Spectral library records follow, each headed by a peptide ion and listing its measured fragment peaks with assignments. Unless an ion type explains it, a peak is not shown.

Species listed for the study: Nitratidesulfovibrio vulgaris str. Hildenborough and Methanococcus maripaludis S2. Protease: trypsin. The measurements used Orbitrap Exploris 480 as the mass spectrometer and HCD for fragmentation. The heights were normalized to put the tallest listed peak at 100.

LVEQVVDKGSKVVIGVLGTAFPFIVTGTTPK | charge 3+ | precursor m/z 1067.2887
120.081 / 44 <imm(F)>
129.103 / 26 <y1-H2O>
185.165 / 24 <a2>
213.160 / 22 <b2>
233.165 / 80 <FI-CO internal>
261.160 / 39 <FI internal>
342.202 / 14 <b3>
357.177 / 12 <VEQ internal>
470.261 / 26 <b4>
569.332 / 29 <b5>
604.337 / 18 <y6>
668.396 / 17 <b6>
691.404 / 16 <b13++>
703.401 / 12 <y7>
776.462 / 16 <b15++>
816.455 / 12 <y16-NH3++>
825.999 / 21 <b16++>
882.531 / 13 <b17++>
997.095 / 16 <b20++>
1060.606 / 100 <y10>
1070.631 / 15 <b21++>
1207.672 / 62 <y11>
1278.713 / 30 <y12>
1379.758 / 21 <y13>
1436.782 / 76 <y14>
1549.867 / 28 <y15>
1705.970 / 13 <y17>
Match probability: 99%